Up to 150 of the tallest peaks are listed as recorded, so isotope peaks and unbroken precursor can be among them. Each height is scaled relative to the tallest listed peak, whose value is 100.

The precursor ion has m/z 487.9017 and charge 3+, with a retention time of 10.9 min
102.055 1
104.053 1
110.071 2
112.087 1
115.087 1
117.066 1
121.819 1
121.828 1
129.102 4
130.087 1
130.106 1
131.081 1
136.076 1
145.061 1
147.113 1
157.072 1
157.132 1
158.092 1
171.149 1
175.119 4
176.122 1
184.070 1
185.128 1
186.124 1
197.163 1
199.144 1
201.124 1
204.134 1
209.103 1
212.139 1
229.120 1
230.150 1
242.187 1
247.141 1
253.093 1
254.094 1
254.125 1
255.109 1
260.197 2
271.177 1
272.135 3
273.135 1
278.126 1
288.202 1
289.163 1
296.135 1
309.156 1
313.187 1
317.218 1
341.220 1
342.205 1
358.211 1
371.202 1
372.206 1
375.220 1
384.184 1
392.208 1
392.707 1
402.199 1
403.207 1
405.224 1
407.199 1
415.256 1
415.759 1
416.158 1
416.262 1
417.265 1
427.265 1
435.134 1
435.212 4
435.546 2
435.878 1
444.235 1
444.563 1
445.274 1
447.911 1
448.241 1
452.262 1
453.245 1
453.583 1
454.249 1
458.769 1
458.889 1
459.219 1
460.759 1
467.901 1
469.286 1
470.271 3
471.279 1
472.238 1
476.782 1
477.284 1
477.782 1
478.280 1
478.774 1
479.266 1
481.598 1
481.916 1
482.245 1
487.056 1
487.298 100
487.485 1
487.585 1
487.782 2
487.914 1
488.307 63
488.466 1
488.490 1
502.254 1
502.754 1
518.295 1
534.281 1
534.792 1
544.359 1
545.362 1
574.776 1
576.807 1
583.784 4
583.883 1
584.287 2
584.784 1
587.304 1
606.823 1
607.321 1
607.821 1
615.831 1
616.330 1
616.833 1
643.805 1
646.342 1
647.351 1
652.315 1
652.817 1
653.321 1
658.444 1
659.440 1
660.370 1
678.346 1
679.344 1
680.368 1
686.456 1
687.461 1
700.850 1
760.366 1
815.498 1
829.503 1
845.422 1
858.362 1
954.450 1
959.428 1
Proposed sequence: SAHYSRPEEMVR (prob. 0.99)
Molecular formula: C61H96N20O20S; Monoisotopic mass: 1460.6830 Da; Mass error: +0.2 ppm; Matched intensity: 11%; Cleavages seen: 7 of 11; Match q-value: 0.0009; Protein match: Beta-lactamase domain protein (Amuc_1883, B2UN86); Position in protein: 212-223; Precursor neutral mass: 1460.683 Da
Peak labels: {"102.055": "imm(E)", "104.053": "imm(M)", "110.071": "imm(H)", "112.087": "imm(R-NH3)", "131.081": "a2", "136.076": "imm(Y)", "158.092": "y1-NH3", "175.119": "y1", "176.122": "y1 isotope", "278.126": "b3-H2O", "296.135": "b3", "405.224": "y3", "435.212": "y10^3", "435.546": "y10^3 isotope", "435.878": "y10^3 2nd isotope", "458.889": "y11^3", "502.254": "y8^2", "502.754": "y8^2 isotope", "574.776": "y9-H2O^2", "583.784": "y9^2", "584.287": "y9^2 isotope", "584.784": "y9^2 2nd isotope", "643.805": "y10-NH3^2", "652.315": "y10^2", "652.817": "y10^2 isotope", "653.321": "y10^2 2nd isotope", "760.366": "y6"}

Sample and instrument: Sample: Akkermansia muciniphila ATCC BAA-835. Conditions of this sample: strain: MucT (ATCC BAA-835); material: cells; medium: basal medium; treatment: vehicle control; time: 21 h. The proteins had been digested by trypsin. Mass spectrometer Orbitrap Exploris 480, fragmentation HCD.